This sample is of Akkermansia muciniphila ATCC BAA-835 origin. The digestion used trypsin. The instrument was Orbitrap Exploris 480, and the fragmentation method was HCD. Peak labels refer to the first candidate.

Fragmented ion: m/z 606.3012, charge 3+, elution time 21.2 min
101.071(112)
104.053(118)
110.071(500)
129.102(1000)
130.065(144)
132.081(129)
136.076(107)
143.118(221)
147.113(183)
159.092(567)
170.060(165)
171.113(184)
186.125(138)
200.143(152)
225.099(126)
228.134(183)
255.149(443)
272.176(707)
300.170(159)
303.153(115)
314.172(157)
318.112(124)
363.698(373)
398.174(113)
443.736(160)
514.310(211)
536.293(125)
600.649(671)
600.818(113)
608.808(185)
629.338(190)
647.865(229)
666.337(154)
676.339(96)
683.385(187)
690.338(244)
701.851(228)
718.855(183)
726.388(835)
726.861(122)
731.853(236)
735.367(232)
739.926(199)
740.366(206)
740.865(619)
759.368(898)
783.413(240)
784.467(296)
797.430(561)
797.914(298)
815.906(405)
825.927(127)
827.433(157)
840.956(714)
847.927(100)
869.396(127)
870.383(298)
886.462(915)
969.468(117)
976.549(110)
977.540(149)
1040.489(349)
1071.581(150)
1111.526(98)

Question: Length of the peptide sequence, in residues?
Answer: Length: 16 residues.

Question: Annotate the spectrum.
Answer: 147.11 y1 +K | 886.46 y8 | 443.74 y8^2 | 1071.58 y10 +GK | 536.29 y10^2 | 600.82 y11^2 +E | 666.34 y12^2 +M | 701.85 y13^2 +A | 759.37 y14^2 +D | 815.91 y15^2 +L | 300.17 b2 +WL | 129.10 y1-H2O | 272.18 a2 | 318.11 DAM internal | 104.05 imm(M) | 159.09 imm(W)

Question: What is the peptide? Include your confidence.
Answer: WLDAMEGKPGNDDLKK, high, 99%
Probable co-eluting peptide: SRNPEAYRELYTITPDKNPR/4 at m/z 605.81, with 514.31 y4 | 629.34 y5 | 726.39 y6 | 827.43 y7